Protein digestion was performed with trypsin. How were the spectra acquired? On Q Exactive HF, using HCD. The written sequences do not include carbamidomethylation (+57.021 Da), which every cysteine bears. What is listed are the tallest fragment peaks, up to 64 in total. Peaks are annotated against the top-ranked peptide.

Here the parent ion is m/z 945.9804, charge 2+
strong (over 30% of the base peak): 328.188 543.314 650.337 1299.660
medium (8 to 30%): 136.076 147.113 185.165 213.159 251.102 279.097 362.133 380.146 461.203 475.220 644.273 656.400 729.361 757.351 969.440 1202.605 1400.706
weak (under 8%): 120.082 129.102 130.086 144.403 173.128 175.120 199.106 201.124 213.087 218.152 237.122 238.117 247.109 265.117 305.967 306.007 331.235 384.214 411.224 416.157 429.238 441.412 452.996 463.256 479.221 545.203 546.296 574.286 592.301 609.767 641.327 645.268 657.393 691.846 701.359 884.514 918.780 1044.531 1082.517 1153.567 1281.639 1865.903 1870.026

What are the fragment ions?
y1 at 147.11 | y2 at 218.15 | y3 at 331.24 | y5 at 543.31 | y6 at 656.40 | y8 at 884.51 | y9 at 1044.53 | y11 at 1202.61 | y12 at 1299.66 | y12(2+) at 650.34 | y13 at 1400.71 | b2 at 213.16 | b3 at 328.19 | b5 at 592.30 | y1-18 at 129.10 | y1-17 at 130.09 | y2-17 at 201.12 | y4-17 at 429.24 | y12-18 at 1281.64 | y12-18(2+) at 641.33 | y13-18(2+) at 691.85 | b5-18 at 574.29 | a2 at 185.17 | internal-PD at 213.09 | internal-YT-28 at 237.12 | internal-YT-18 at 247.11 | internal-DY-28 at 251.10 | internal-YT at 265.12 | internal-DY at 279.10 | internal-DYT-18 at 362.13 | internal-DYT at 380.15 | internal-PGTC at 416.16 | internal-PGTCE at 545.20 | internal-PGTCEV at 644.27 | immonium Y at 136.08

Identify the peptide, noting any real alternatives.
- VLDYTPGTCEVLPDIAK (confidence 99%)

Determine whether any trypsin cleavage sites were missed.
It has none.

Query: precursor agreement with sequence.
Taking 945.9795 as the calculated m/z, the error equals +0.9 ppm.

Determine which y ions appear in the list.
y1, y2, y3, y5, y6, y8, y9, y11, y12 and y13.

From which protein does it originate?
L-lactate oxidase (CD630_23870, Q181X1), residues 240 to 256.